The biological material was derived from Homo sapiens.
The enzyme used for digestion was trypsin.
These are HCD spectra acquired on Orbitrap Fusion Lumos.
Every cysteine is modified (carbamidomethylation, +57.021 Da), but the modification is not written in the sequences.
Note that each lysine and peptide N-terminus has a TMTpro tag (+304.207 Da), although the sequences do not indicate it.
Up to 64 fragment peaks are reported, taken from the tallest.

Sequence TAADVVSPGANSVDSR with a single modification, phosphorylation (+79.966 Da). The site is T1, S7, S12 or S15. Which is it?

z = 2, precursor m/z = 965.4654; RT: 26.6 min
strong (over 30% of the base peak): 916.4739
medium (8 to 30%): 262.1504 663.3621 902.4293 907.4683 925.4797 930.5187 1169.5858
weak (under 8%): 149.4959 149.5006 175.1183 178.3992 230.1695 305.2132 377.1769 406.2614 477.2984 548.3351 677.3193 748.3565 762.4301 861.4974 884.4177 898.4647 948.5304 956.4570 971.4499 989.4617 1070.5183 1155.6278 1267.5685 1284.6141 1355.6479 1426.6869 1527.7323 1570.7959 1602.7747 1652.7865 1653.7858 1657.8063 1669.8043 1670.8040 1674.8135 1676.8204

site: S7 | peptide: TAADVVS(ph)PGANSVDSR. ion(s): y6 at 677.3193, y7 at 748.3565 and y9 at 902.4293 | fits: S7 | does not fit: S12. Ion(s) b4 at 663.3621, b5 at 762.4301 and b6 at 861.4974: match for S7, no match for T1. The ions y2 at 262.1504, y6 at 677.3193 and y9 at 902.4293 fit S7 and not S15.

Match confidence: 0.99
Matched peaks:
ion	m/z
y1	175.1183
y2	262.1504
tag ion	305.2132
y3	377.1769
b1	406.2614
b2	477.2984
b3	548.3351
b4	663.3621
y6	677.3193
y7	748.3565
b5	762.4301
b6	861.4974
y9-H2O	884.4177
y9	902.4293
p-H3PO4²⁺	916.4739
b7-H3PO4	930.5187
p-H2O²⁺	956.4570
y10-H3PO4	971.4499
y11-H3PO4	1070.5183
b10-H3PO4	1155.6278
y12-H3PO4	1169.5858
y12	1267.5685
y13-H3PO4	1284.6141
y14-H3PO4	1355.6479
y15-H3PO4	1426.6869
b14-H3PO4	1570.7959